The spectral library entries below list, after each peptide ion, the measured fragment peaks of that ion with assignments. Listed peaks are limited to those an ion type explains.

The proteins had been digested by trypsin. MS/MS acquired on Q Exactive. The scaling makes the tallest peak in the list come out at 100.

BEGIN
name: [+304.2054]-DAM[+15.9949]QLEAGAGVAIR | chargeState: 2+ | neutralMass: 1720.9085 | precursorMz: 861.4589
ProductMz	INTENSITY	Annotation
175.118	44.31	y1
420.236	94.76	b1
491.271	21.94	b2
643.387	9.02	y7
702.367	6.47	b4-CH4SO
714.418	28.17	y8
766.368	6.84	b4
829.458	100.00	precursor-CH4SO++
843.463	25.82	y9
852.951	5.36	precursor-NH3++
944.493	6.28	b6-CH4SO
956.555	6.43	y10
1084.597	9.04	y11
1167.641	8.91	y12-CH4SO
END
ID confidence: high, 99%

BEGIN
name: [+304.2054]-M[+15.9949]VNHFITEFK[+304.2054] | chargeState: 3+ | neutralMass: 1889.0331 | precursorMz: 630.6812
ProductMz	INTENSITY	Annotation
110.072	100.00	Imm-H
305.208	15.45	whole tag
393.196	3.07	b4-NH3++
401.712	38.21	b4++
451.312	26.10	y1
452.246	12.41	b1
475.248	8.01	b5++
598.384	16.72	y2
601.359	18.16	b3-CH4SO
665.355	21.26	b3
727.424	3.18	y3
802.409	8.67	b4
828.477	16.64	y4
941.548	4.51	y5
END
ID confidence: high, 99%

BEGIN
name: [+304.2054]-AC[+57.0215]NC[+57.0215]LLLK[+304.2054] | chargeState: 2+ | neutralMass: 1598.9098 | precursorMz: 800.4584
ProductMz	INTENSITY	Annotation
305.209	18.13	whole tag
376.247	100.00	b1
451.314	87.54	y1
536.273	17.17	b2
564.395	42.85	y2
650.322	38.27	b3
677.475	13.83	y3
810.346	20.01	b4
895.433	40.01	a5
923.428	76.25	b5
1036.511	63.80	b6
1149.598	21.89	b7
END
ID confidence: high, 99%